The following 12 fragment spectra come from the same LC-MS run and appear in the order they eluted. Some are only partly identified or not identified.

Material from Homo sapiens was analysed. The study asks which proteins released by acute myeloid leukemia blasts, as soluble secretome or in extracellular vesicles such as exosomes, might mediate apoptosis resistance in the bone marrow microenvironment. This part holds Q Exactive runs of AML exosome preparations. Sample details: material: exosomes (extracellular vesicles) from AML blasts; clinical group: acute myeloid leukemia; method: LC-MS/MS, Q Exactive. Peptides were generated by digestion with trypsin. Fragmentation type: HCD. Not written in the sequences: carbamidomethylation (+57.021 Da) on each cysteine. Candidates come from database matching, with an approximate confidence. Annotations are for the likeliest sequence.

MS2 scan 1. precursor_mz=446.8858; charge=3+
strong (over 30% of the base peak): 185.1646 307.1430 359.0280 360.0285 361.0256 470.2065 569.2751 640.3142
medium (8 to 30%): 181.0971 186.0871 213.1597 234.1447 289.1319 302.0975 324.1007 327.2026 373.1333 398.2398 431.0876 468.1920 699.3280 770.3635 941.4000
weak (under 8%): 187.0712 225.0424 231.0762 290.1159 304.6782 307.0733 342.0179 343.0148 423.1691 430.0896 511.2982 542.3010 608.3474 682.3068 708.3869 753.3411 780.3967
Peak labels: 185.1646 (a(2)), 186.0871 (int NA), 187.0712 (int AN(deam)), 213.1597 (b(2)), 289.1319 (y(2)-H2O), 290.1159 (y(2)-NH3), 302.0975 (int N(deam)GE), 307.1430 (y(2)), 324.1007 (int YC), 327.2026 (b(3)), 373.1333 (int AN(deam)GE), 398.2398 (b(4)), 423.1691 (int VYC), 470.2065 (y(3)), 569.2751 (y(4)), 640.3142 (y(5)), 682.3068 (b(7)-NH3), 699.3280 (b(7)), 753.3411 (b(8)-NH3), 770.3635 (b(8)), 941.4000 (y(8))
Sequence: LVNAN(deam)GEAVYCK (prob. 99%)

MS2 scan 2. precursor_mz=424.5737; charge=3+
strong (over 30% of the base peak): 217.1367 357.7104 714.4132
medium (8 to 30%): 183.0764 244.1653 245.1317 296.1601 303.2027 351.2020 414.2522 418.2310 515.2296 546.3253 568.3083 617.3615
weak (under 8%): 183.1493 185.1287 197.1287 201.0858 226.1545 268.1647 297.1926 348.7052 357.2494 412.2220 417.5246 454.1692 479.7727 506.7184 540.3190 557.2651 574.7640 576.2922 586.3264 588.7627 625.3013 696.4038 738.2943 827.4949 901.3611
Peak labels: 183.0764 (b(2)-H2O), 185.1287 (int AL), 201.0858 (b(2)), 217.1367 (int LM-CO), 245.1317 (int LM), 296.1601 (b(3)-H2O), 297.1926 (int PAK), 303.2027 (y(3)), 348.7052 (y(7)-H2O++), 357.7104 (y(7)++), 412.2220 (int PAKD), 414.2522 (y(8)++), 418.2310 (y(4)), 479.7727 (y(9)++), 546.3253 (y(5)), 568.3083 (int PAKDGV), 617.3615 (y(6)), 696.4038 (y(7)-H2O), 714.4132 (y(7)), 827.4949 (y(8))
Sequence: EALMIPAKDGVK (prob. 99%)

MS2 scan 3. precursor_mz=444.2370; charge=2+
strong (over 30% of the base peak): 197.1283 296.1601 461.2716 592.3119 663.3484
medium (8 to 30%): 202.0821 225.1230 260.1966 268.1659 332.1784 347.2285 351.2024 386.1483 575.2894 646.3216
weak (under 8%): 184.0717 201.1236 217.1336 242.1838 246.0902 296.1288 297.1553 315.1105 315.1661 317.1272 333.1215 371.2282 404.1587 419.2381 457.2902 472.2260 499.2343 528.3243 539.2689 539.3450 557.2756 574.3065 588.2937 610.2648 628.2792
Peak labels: 184.0717 (int NS-H2O), 197.1283 (a(2)), 201.1236 (int SI), 202.0821 (int NS), 225.1230 (b(2)), 242.1838 (y(2)-H2O), 246.0902 (int MN), 260.1966 (y(2)), 268.1659 (a(3)), 296.1601 (b(3)), 297.1553 (int NSI-H2O), 315.1105 (int MNS-H2O), 315.1661 (int NSI), 317.1272 (int AMN), 332.1784 (y(6)++), 333.1215 (int MNS), 347.2285 (y(3)), 404.1587 (int AMNS), 461.2716 (y(4)), 574.3065 (y(5)-H2O), 575.2894 (y(5)-NH3), 592.3119 (y(5)), 610.2648 (b(6)-H2O), 628.2792 (b(6)), 646.3216 (y(6)-NH3), 663.3484 (y(6))
Sequence: (pyro)-QLAMNSIK (prob. 99%)

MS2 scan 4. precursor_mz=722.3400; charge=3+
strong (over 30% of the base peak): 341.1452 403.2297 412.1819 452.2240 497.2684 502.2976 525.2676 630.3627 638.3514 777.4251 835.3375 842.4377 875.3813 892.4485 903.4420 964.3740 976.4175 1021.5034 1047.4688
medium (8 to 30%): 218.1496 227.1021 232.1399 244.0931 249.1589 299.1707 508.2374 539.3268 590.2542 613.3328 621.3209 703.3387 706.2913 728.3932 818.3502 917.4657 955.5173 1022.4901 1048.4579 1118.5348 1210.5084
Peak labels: 218.1496 (y(2)), 227.1021 (b(2)), 244.0931 (int EN), 299.1707 (int NAI), 341.1452 (b(3)), 403.2297 (y(4)), 412.1819 (b(4)), 497.2684 (a(5)), 502.2976 (y(5)), 508.2374 (b(5)-NH3), 525.2676 (b(5)), 613.3328 (y(6)-NH3), 621.3209 (b(6)-NH3), 630.3627 (y(6)), 638.3514 (b(6)), 777.4251 (y(7)), 892.4485 (y(8)), 1021.5034 (y(9))
Sequence: PENAIIYNNN(deam)EDFQVGQAK (prob. 45%) / PENAIIYN(deam)NNEDFQVGQAK (prob. 30%) / PENAIIYNN(deam)NEDFQVGQAK (prob. 20%)
The fragments leave the site open.

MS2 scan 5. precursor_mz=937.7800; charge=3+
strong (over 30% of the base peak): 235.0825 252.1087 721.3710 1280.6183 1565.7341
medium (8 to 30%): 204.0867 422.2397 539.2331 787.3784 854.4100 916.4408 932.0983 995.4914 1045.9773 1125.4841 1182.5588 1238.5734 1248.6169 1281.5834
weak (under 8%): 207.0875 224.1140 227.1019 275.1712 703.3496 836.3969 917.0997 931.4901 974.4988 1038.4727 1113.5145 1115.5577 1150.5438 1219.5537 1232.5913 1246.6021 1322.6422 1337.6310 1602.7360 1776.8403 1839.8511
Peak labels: 224.1140 (a(2)), 235.0825 (b(2)-NH3), 252.1087 (b(2)), 275.1712 (y(3)), 422.2397 (y(4)), 721.3710 (y(7)), 787.3784 (b(15)++), 836.3969 (y(8)), 932.0983 (precursor-NH3+++), 1045.9773 (b(20)++), 1125.4841 (y(11)), 1182.5588 (y(23)++), 1238.5734 (y(12)), 1246.6021 (b(12)), 1248.6169 (y(25)-CH4SO++), 1280.6183 (y(25)++), 1337.6310 (y(13)), 1565.7341 (y(15))
Sequence: NHPVATLM(ox)ATGHPMVISSDDPAMFGAK (prob. 90%)

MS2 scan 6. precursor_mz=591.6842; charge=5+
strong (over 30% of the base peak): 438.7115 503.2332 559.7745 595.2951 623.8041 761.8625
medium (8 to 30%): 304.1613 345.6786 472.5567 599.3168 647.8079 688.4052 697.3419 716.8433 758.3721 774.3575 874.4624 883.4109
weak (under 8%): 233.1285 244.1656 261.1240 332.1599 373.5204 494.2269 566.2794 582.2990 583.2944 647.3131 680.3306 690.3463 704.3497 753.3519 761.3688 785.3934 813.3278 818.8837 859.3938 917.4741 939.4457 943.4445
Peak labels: 233.1285 (a(2)), 261.1240 (b(2)), 304.1613 (y(2)), 332.1599 (b(3)), 345.6786 (y(5)++), 373.5204 (y(9)+++), 438.7115 (y(7)++), 494.2269 (y(8)-H2O++), 503.2332 (y(8)++), 559.7745 (y(9)++), 582.2990 (b(5)), 595.2951 (y(10)++), 623.8041 (y(11)++), 647.8079 (b(11)++), 690.3463 (y(5)), 704.3497 (b(12)++), 716.8433 (y(12)++), 753.3519 (b(13)-NH3++), 761.8625 (b(13)++), 774.3575 (y(13)++), 859.3938 (y(7)-NH3), 883.4109 (b(15)++), 943.4445 (y(16)-H2O++)
Sequence: YPALHKPEN(deam)QDIDWGALEGETREER (prob. 60%) / YPALHKPENQ(deam)DIDWGALEGETREER (prob. 35%)
The fragments leave the site open.

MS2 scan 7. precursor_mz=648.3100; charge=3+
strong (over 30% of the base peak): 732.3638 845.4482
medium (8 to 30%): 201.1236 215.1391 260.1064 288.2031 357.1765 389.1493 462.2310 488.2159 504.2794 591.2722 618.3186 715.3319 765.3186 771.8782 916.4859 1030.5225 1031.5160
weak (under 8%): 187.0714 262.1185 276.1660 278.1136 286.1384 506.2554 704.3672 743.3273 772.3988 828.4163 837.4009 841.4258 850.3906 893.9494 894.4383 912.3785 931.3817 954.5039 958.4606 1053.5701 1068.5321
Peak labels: 260.1064 (b(2)), 262.1185 (int NF), 278.1136 (int YN), 288.2031 (y(2)), 357.1765 (int QEV), 389.1493 (b(3)), 488.2159 (b(4)), 504.2794 (y(4)), 618.3186 (y(5)), 715.3319 (y(6)-NH3), 732.3638 (y(6)), 765.3186 (b(6)), 828.4163 (y(7)-NH3), 845.4482 (y(7)), 916.4859 (y(8)), 1030.5225 (y(9))
Sequence: MQEVYNFNAINNSEIR isolated at M+1 (prob. 75%) / MQEVYNFN(deam)AINNSEIR (prob. 10%)
Either deamidation, or the instrument picked a heavier isotope.

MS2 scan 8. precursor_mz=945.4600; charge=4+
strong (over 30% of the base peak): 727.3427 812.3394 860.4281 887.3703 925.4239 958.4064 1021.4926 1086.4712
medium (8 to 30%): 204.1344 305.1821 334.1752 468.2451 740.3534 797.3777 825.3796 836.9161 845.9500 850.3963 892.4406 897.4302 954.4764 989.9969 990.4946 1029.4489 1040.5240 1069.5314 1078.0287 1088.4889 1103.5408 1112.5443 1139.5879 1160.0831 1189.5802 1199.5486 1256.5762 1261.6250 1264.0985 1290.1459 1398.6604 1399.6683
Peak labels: 204.1344 (y(2)), 305.1821 (y(3)), 468.2451 (y(4)), 727.3427 (y(7)), 797.3777 (a(8)), 825.3796 (b(8)), 860.4281 (b(26)+++), 887.3703 (y(8)), 954.4764 (b(18)++), 958.4064 (y(9)), 989.9969 (b(19)++), 990.4946 (b(19)++ isotope), 1021.4926 (b(10)), 1029.4489 (y(10)), 1040.5240 (b(20)++), 1086.4712 (y(11)), 1103.5408 (b(22)-H2O++), 1112.5443 (b(22)++), 1160.0831 (b(23)-H2O++), 1199.5486 (y(12)), 1256.5762 (y(13)), 1261.6250 (b(25)++), 1290.1459 (b(26)++)
Sequence: ISSDLDGHPVPKQAFTDVATGSLGQGLGAACGMAYTGK isolated at M+1 (prob. 80%) / ISSDLDGHPVPKQAFTDVATGSLGQ(deam)GLGAACGMAYTGK (prob. 10%)
Either deamidation, or the instrument picked a heavier isotope.

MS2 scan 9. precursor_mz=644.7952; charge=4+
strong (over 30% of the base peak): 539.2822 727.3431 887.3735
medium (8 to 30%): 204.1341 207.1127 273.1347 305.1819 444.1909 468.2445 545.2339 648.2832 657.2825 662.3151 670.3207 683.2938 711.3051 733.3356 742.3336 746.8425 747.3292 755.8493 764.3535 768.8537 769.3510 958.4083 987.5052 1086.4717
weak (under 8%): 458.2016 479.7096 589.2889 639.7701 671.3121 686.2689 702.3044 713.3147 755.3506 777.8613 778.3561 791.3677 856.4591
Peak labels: 204.1341 (y(2)), 305.1819 (y(3)), 444.1909 (y(8)++), 468.2445 (y(4)), 479.7096 (y(9)++), 539.2822 (y(5)), 670.3207 (y(6)), 727.3431 (y(7)), 887.3735 (y(8)), 958.4083 (y(9)), 1086.4717 (y(11))
Sequence: (carb)-Q(deam)AFTDVATGSLGQGLGAACGMAYTGK (prob. 30%) / (carb)-QAFTDVATGSLGQGLGAACGMAYTGK isolated at M+1 (prob. 30%) / (carb)-QAFTDVATGSLGQ(deam)GLGAACGMAYTGK (prob. 30%)

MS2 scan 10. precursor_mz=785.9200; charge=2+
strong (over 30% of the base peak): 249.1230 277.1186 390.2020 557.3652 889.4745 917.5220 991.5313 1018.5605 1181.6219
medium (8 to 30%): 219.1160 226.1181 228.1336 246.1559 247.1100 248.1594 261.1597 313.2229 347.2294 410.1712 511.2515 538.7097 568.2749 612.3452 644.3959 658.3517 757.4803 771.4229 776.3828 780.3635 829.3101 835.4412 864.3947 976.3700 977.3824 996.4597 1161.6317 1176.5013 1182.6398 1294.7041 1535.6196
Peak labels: 248.1594 (y(2)), 249.1230 (a(2)), 277.1186 (b(2)), 347.2294 (y(3)), 390.2020 (b(3)), 557.3652 (y(5)), 644.3959 (y(6)), 757.4803 (y(7)), 917.5220 (y(8)), 996.4597 (b(8)-H2O), 1018.5605 (y(9)), 1181.6219 (y(10)), 1294.7041 (y(11))
Sequence: FELYTCLSPLVTK (prob. 99%)

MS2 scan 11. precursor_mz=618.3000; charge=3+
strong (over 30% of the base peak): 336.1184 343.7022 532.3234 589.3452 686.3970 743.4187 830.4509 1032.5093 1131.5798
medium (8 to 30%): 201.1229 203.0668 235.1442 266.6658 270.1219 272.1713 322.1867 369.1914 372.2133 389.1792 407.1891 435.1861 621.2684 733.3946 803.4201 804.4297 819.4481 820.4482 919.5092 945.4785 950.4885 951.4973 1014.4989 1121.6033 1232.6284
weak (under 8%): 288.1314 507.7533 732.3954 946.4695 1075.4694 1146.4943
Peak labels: 201.1229 (int TV), 203.0668 (int SD), 266.6658 (y(4)++), 270.1219 (int WT-H2O), 288.1314 (int WT), 322.1867 (y(2)), 336.1184 (b(3)), 343.7022 (y(6)++), 372.2133 (y(7)++), 407.1891 (a(4)), 435.1861 (b(4)), 507.7533 (y(10)-H2O++), 532.3234 (y(4)), 589.3452 (y(5)), 621.2684 (b(5)), 686.3970 (y(6)), 743.4187 (y(7)), 830.4509 (y(8)), 945.4785 (y(9)), 1014.4989 (y(10)-H2O), 1032.5093 (y(10)), 1131.5798 (y(11)), 1232.6284 (y(12))
Sequence: GDYVWTVSDSGPGPLFR (prob. 99%)

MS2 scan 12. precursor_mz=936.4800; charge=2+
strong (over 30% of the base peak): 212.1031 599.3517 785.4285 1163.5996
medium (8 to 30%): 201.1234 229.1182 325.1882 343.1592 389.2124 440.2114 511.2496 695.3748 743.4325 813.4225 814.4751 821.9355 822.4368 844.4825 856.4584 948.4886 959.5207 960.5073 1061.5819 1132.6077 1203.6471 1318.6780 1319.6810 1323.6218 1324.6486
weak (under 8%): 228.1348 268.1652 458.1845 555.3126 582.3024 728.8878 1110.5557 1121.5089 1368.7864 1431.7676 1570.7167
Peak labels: 201.1234 (a(2)), 212.1031 (int PN), 228.1348 (int NL), 229.1182 (b(2)), 325.1882 (int PNL), 343.1592 (int NLD), 389.2124 (y(3)), 440.2114 (b(4)), 511.2496 (int PNLDA), 599.3517 (y(5)), 785.4285 (y(6)), 813.4225 (y(14)-NH3++), 821.9355 (y(14)++), 822.4368 (y(14)++ isotope), 948.4886 (y(7)), 1061.5819 (y(8)), 1132.6077 (y(9)), 1203.6471 (y(10)), 1318.6780 (y(11)), 1319.6810 (y(11) isotope), 1431.7676 (y(12))
Sequence: VEPNLDAALYWPLNQK isolated at M+1 (prob. 65%) / VEPN(deam)LDAALYWPLNQK (prob. 20%)
Either deamidation, or the instrument picked a heavier isotope.